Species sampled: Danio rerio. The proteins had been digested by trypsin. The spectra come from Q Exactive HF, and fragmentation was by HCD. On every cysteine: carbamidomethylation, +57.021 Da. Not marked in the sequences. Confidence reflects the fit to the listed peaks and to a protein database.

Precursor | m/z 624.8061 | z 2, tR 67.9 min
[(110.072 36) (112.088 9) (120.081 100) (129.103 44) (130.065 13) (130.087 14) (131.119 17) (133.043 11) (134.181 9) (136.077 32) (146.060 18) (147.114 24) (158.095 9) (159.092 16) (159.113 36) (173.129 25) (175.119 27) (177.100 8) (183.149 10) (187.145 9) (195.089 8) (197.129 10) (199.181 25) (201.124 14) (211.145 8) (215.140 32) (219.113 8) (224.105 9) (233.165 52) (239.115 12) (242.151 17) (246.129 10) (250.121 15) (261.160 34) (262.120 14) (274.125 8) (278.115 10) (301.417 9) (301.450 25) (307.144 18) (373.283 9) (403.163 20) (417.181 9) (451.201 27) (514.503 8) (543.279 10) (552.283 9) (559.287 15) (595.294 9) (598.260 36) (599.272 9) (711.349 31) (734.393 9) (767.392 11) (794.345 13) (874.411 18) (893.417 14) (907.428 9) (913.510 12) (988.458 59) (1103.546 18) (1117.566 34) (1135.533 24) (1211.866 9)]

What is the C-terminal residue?
Lysine, i.e. K.

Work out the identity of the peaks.
y1+ +K = 147.114, y2+ +C = 307.144, y4+ +GS = 451.201, y5+ +F = 598.260, y6+ +L = 711.349, y7+ +Y = 874.411, y8+ +N = 988.458, y9+ +F = 1135.533, b2+ +IF = 261.160, y1-H2O+ = 129.103, y1-NH3+ = 130.087, a2+ = 233.165, Imm-F = 120.081, Imm-C(cam) = 133.043, Imm-Y = 136.077

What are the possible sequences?
  IFNYLFGSCK, 99%